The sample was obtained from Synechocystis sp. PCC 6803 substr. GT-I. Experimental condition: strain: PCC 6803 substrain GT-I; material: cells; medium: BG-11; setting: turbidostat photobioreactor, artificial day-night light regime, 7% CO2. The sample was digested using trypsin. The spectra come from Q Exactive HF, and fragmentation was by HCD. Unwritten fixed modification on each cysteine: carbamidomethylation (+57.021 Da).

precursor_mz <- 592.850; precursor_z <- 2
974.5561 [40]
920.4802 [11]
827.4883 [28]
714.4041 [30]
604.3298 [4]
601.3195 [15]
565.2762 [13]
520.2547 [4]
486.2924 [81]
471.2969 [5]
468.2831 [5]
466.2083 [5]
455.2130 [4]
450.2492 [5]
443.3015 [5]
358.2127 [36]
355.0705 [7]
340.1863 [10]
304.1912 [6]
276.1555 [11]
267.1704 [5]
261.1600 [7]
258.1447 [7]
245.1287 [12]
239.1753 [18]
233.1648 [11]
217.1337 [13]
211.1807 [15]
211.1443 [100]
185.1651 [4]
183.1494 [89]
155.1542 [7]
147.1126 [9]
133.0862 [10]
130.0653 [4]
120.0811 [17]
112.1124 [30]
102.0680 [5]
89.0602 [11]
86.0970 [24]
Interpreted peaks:
86.0970,imm L/I
112.1124,a1
120.0811,imm F
147.1126,y1
183.1494,a2
211.1443,b2
233.1648,int FI-CO
258.1447,y2-H2O
261.1600,int FI
276.1555,y2
340.1863,int PLE
358.2127,b3
443.3015,a4
455.2130,int DPLE
468.2831,y4-H2O
471.2969,b4
486.2924,y4
601.3195,y5
714.4041,y6
827.4883,y7
974.5561,y8
Suggested sequence: (+26)-LAFIIDPLEK
Chance of being right: 85%
Could also be: none close
Bond coverage: 7 of 9 | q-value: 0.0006 | Protein match: Glutathione synthetase (gshB, P73493) | Measured neutral mass: 1183.685 Da | Residues whose order the peaks leave open: L1-A2, P7-L8